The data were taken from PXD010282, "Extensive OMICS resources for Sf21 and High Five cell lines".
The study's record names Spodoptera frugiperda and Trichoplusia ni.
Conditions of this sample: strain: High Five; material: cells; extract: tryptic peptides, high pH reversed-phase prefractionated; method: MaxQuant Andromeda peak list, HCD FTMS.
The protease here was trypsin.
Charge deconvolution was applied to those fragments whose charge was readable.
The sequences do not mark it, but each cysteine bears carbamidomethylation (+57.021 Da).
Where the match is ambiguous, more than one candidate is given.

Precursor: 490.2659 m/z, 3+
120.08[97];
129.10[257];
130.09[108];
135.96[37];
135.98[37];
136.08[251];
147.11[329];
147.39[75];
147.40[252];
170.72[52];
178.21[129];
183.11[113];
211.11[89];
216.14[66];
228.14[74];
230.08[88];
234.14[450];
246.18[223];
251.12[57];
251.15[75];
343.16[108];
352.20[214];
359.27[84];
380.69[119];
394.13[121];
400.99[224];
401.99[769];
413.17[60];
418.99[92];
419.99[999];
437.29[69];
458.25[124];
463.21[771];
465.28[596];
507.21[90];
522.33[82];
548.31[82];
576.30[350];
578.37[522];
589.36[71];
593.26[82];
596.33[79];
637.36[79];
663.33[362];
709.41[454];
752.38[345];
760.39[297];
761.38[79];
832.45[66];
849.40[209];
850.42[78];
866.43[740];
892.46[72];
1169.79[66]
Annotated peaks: {"129.10": "y1-H2O+", "130.09": "y1-NH3+", "147.11": "y1+", "216.14": "y2-H2O+", "228.14": "LGG internal", "230.08": "GGN[+0.9840] internal", "234.14": "y2+", "251.15": "HL internal", "343.16": "LGGN[+0.9840] internal", "352.20": "b3+", "380.69": "y8++", "437.29": "a4+", "463.21": "y5+", "465.28": "b4+", "576.30": "y6+", "578.37": "b5+", "663.33": "y7+", "709.41": "b6+", "760.39": "y8+"}
Rank 1: LTHLLMPSLGGN[+0.9840]SK (98%)
Intensity explained: 47%
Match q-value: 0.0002
Measured neutral mass: 1467.776 Da